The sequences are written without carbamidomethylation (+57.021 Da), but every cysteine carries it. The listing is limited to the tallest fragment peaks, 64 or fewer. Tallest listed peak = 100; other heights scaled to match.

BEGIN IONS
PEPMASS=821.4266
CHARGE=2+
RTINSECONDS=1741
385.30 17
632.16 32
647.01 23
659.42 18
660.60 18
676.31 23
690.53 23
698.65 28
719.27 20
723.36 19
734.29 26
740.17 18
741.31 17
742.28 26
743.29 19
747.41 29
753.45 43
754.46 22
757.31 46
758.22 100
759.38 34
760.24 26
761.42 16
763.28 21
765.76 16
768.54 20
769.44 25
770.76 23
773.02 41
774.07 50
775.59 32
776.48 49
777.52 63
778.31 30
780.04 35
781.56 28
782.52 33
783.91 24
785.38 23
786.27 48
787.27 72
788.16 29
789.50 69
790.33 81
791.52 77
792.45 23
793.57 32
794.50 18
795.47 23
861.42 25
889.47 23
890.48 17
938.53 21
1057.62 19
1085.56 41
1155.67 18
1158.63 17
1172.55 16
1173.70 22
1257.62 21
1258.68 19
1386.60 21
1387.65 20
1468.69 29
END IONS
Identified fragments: 753.45 = y7+, 938.53 = y9+ +NA, 1158.63 = y11+ +GY, 1257.62 = y12+ +V, 1386.60 = y13+ +E, 385.30 = b3+ +RVE, 889.47 = b8+, 1085.56 = b10+ +PV, 1172.55 = b11+ +S, 1468.69 = y14-NH3+, 1155.67 = b11-NH3+, 676.31 = a6+, 754.46 = y7+ 13C, 1258.68 = y12+ 13C, 1387.65 = y13+ 13C
Putative IDs:
- RVEVGYNAPVSHSAR - 90%
Modified residues: none
Calculated monoisotopic mass: 1640.8383 Da
Matched intensity: 18%
Cleavages seen: 7 of 14
Stretches of unproven order: R1-V2, G5-Y6, N7-A8, P9-V10, H12-R15

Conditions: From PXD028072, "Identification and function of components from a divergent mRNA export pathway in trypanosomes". Source species: Trypanosoma cruzi Dm28c. Conditions of this sample: strain: Dm28c; genotype: wild type. Cleavage enzyme: trypsin. The experiment used LTQ Orbitrap XL ETD as its mass spectrometer. The fragment scans are low resolution (about ±0.5 m/z).